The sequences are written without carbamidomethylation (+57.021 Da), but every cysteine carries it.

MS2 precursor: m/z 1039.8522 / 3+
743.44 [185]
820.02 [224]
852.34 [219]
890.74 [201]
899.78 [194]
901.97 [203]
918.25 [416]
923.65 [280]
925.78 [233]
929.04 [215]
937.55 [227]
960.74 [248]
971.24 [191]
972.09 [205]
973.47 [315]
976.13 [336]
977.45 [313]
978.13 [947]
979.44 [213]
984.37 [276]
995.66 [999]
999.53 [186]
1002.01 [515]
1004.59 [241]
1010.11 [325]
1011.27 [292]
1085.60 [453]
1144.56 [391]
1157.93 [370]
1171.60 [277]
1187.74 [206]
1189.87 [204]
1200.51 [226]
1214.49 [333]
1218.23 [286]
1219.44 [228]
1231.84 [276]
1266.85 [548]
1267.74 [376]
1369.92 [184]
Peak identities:
mz,ion
923.65,y8
1266.85,y11
1010.11,y18^2+
1231.84,y22^2+
978.13,y26^3+
971.24,b9
918.25,b25^3+
1004.59,y9-18
1267.74,y11 M+1
Putative IDs:
1) DAPDQESVEKAGQEFGYPFVLKSKTLAY | 90%
PTMs: none; Calculated mass: 3116.5342 Da; Precursor mass error: +0.2 ppm; Bond coverage: 7 of 27; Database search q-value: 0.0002; Protein: Phosphoribosylaminoimidazole carboxylase (ade6, P15567); Residues: 123-150; Organism: Schizosaccharomyces pombe; Neutral mass: 3116.535 Da; Order taken from the database: D1-A2, P3-E6, S7-E9, A11-Y17, P18-V20, L21-T25, L26-Y28

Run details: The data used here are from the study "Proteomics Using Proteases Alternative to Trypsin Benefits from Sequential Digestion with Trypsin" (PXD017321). The sample originates from Schizosaccharomyces pombe OY26. Conditions of this sample: strain: oy26; material: whole cell lysate; extract: in-gel digest with AspN. Peptides were produced with Asp-N as the protease. Data were collected with CID fragmentation on LTQ Orbitrap Elite. Fragment masses are of low resolution, good to about 0.5 m/z.